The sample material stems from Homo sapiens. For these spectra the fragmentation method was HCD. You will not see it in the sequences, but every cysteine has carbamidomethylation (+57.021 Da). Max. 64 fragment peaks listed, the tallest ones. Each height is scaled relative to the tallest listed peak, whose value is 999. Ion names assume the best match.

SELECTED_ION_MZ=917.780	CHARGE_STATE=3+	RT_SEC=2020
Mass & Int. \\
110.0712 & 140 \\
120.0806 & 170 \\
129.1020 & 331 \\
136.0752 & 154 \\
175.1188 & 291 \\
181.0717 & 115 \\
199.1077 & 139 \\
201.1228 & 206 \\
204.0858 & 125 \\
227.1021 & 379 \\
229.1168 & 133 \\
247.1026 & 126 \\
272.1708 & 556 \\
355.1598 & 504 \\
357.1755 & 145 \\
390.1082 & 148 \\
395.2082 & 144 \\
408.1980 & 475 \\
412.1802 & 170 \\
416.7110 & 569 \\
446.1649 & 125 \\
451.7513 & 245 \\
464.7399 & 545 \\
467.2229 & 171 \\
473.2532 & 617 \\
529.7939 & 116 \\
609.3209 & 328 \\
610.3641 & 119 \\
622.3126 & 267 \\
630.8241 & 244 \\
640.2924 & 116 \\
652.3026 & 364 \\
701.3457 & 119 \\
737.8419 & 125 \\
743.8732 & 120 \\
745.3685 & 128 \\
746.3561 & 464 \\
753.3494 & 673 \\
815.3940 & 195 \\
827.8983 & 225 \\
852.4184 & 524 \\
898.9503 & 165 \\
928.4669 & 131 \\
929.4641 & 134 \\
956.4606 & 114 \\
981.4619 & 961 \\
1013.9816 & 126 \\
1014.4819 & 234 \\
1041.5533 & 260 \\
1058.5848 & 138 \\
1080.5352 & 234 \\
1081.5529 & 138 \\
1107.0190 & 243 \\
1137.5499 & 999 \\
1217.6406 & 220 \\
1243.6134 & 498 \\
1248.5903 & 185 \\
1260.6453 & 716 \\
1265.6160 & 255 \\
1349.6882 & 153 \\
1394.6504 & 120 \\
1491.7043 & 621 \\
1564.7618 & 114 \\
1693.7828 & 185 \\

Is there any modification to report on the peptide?
Yes, the peptide has carbamylation on the N-terminus.

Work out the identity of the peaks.
175.1188 (y1), 467.2229 (y3), 652.3026 (y5), 753.3494 (y6), 852.4184 (y7), 981.4619 (y8), 1080.5352 (y9), 1137.5499 (y10), 1265.6160 (y11), 1394.6504 (y12), 1491.7043 (y13), 746.3561 (y13²⁺), 181.0717 (b1), 416.7110 (b7²⁺), 473.2532 (b8²⁺), 1058.5848 (b9), 529.7939 (b9²⁺), 1260.6453 (b11), 630.8241 (b11²⁺), 743.8732 (b13²⁺), 1248.5903 (y11-NH3), 737.8419 (y13-NH3²⁺), 701.3457 (b6-NH3), 815.3940 (b7-NH3), 408.1980 (b7-NH3²⁺), 928.4669 (b8-NH3), 464.7399 (b8-NH3²⁺), 1041.5533 (b9-NH3), 1243.6134 (b11-NH3), 622.3126 (b11-NH3²⁺), 827.8983 (b15-NH3²⁺), 199.1077 (int PE-CO), 201.1228 (int LS), 227.1021 (int PE), 229.1168 (int VE), 355.1598 (int PEQ), 412.1802 (int PEQG), 640.2924 (int PEQGVE), 110.0712 (H immonium), 136.0752 (Y immonium), 929.4641 (b8-NH3 13C)

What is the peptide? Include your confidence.
* [+43.0058]-HRQGPVNLLSDPEQGVEVTGQYER, probability 90%

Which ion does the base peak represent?
m/z 1137.5499 represents y10, namely the last 10 residues (GVEVTGQYER), charge 1+.

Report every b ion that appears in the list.
b1, b7, b8, b9, b11 and b13.

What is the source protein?
Inter-alpha-trypsin inhibitor heavy chain H4 (ITIH4, Q14624), residues 752 to 775.